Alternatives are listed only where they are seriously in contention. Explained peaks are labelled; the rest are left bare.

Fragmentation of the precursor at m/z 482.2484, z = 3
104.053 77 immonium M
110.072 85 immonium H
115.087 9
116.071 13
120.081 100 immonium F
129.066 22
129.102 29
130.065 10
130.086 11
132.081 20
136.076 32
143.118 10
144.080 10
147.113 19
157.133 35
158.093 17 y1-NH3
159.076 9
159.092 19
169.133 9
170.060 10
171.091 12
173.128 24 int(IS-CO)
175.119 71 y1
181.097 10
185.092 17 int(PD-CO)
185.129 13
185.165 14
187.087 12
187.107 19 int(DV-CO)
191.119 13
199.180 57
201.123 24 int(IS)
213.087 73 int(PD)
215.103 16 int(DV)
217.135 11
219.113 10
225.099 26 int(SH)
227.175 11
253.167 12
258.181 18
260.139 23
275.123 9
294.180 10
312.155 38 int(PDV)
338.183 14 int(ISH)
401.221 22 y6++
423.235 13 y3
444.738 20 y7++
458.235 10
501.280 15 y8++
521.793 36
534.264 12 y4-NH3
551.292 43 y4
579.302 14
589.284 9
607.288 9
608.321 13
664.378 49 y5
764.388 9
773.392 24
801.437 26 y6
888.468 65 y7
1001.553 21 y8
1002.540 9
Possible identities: {"MPDVISHIQTFR picked at isotope +1": 0.90, "TWDIRPFAPADR": 0.05}
More than one sequence is compatible with the scan.
Modifications: none
Calculated mass: 1442.7340 Da
Stretches of unproven order: M1-V4, T10-F11

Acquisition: Source species: Neurospora crassa. Experimental condition: strain: FGSC 2489; genotype: wild type; medium: Vogel's salts, pre-grown on 2% sucrose; treatment: glucomannodextrins; dose: 2 mM; time: 2 minute. Proteins were cut into peptides with trypsin. The experiment used Q Exactive as its mass spectrometer.